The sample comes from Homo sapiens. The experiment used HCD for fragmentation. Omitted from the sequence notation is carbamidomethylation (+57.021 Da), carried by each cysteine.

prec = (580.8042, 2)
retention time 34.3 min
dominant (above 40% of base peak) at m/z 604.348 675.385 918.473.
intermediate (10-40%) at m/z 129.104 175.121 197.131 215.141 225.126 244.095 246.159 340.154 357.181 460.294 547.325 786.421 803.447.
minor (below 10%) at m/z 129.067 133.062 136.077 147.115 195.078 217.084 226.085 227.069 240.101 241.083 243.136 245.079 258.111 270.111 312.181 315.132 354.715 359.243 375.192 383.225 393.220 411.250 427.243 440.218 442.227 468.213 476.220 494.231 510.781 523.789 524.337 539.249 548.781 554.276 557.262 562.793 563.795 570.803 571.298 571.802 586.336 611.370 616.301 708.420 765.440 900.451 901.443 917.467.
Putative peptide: ELDQAGSTLAR (0.99)
Molecular formula: C47H81N15O19 | Calculated mass: 1159.5833 Da | Backbone bonds with an ion: 9 of 10 | Protein: Heme oxygenase 2 (HMOX2, P30519) | Protein positions: 236-246 | Taxon: Homo sapiens | Observed mass: 1159.594 Da | Residues whose order the peaks leave open: E1-L2
Assigned peaks:
604.348 → y6
675.385 → y7
918.473 → y9
215.141 → a2
244.095 → DQ internal
803.447 → y8
340.154 → b3-H2O
175.121 → y1
547.325 → y5
357.181 → LDQ internal
225.126 → b2-H2O
460.294 → y4
786.421 → y8-NH3
246.159 → y2
468.213 → b4-H2O
243.136 → b2
359.243 → y3
901.443 → y9-NH3
539.249 → b5-H2O
571.802 → precursor-H2O++
393.220 → y8-H2O++
315.132 → DQA internal
129.067 → AG internal
557.262 → b5
586.336 → y6-H2O